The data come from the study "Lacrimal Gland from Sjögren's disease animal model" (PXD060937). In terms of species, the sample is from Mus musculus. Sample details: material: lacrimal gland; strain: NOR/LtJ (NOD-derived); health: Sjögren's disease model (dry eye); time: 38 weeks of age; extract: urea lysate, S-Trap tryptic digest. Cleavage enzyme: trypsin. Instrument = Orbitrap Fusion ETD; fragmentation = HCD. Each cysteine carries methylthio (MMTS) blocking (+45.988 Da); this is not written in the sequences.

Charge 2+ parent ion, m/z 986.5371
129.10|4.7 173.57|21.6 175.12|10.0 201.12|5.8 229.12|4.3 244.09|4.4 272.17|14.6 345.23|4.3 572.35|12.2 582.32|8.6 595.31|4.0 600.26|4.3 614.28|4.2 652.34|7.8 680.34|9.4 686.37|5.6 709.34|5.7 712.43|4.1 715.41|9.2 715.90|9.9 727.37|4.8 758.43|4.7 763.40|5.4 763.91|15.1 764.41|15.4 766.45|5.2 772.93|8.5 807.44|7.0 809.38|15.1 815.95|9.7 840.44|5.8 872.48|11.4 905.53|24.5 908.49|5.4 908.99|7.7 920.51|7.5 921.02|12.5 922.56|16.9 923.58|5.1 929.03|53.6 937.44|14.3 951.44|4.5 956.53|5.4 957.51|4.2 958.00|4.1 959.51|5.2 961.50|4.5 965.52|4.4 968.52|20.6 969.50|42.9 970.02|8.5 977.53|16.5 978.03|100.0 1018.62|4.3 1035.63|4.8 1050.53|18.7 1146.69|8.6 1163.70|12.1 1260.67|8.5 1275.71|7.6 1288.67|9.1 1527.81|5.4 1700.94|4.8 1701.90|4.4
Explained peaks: 978.03 parent-NH3(2+) | 929.03 y16(2+) | 905.53 y8-NH3 | 1050.53 b9 | 922.56 y8 | 977.53 parent-H2O(2+) | 764.41 b14-H2O(2+) isotope | 809.38 b7 | 763.91 b14-H2O(2+) | 272.17 y2 | 937.44 b8 | 921.02 y16-NH3(2+) isotope | 1163.70 y10 | 872.48 y15(2+) | 175.12 y1 | 715.90 y12(2+) isotope | 815.95 y14(2+) | 680.34 b6 | 715.41 y12(2+) | 1146.69 y10-NH3 | 1260.67 b11 | 652.34 a6 | 1275.71 y11-NH3 | 920.51 y16-NH3(2+) | 807.44 y14-NH3(2+) | 201.12 a2 | 1035.63 y9 | 1018.62 y9-NH3 | 229.12 b2 | 712.43 y6
Peptide: DLISNHEQLPILGNRPR (very high)
Modified residues: none; Calculated mass: 1971.0650 Da; Mass error: -2.7 ppm; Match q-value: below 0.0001; From protein: H-2 class II histocompatibility antigen gamma chain (Cd74, P04441); Protein positions: 6-22; Organism: Mus musculus; Observed mass: 1971.060 Da